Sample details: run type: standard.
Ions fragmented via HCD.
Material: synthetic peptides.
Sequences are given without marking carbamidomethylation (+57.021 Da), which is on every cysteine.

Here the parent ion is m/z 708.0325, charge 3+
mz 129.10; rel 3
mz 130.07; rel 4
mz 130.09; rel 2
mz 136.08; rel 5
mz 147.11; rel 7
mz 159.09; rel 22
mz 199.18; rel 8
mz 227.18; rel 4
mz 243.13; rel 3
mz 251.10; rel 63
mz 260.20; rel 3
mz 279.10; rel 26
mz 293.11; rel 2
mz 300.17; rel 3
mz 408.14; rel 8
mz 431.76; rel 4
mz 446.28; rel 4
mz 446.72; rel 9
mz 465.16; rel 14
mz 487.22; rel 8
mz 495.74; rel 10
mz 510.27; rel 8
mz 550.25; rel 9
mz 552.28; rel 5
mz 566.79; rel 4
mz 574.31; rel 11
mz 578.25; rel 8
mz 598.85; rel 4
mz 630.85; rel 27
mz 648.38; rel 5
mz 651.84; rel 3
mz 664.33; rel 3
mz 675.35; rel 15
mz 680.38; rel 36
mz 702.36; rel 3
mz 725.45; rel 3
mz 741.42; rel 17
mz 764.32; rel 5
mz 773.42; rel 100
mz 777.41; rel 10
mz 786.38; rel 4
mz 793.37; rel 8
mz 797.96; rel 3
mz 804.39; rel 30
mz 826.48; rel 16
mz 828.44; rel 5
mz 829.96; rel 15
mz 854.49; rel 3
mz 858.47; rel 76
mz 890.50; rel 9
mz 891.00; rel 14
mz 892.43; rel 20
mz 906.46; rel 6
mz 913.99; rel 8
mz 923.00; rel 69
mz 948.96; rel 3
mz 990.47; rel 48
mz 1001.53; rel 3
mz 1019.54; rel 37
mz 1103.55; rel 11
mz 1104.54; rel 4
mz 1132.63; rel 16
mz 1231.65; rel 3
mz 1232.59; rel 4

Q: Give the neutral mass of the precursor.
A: (m/z − 1.00728) × 3 = 2121.076 Da.

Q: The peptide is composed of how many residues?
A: Residues: 17.

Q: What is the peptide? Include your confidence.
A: LIDKGSYLEIWENDWLK [almost certain, 99%]

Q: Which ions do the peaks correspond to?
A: 147.11 y1, 260.20 y2, 446.28 y3, 675.35 y5, 804.39 y6, 990.47 y7, 495.74 y7++, 1103.55 y8, 552.28 y8++, 1232.59 y9, 227.18 b2, 777.41 b7, 890.50 b8, 1019.54 b9, 510.27 b9++, 1132.63 b10, 129.10 y1-H2O, 130.09 y1-NH3, 786.38 y6-H2O, 487.22 y7-NH3++, 1001.53 b9-H2O, 199.18 a2, 702.36 parent-NH3+++, 136.08 Y immonium, 159.09 W immonium

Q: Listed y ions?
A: y1, y2, y3, y5, y6, y7, y8 and y9.

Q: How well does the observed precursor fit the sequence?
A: Against the calculated m/z of 708.0334, the error is -1.2 ppm.

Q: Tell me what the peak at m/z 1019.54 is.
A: The peak at m/z 1019.54 is b9: the first 9 residues (LIDKGSYLE), charge 1+.

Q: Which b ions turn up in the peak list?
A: b2, b7, b8, b9 and b10.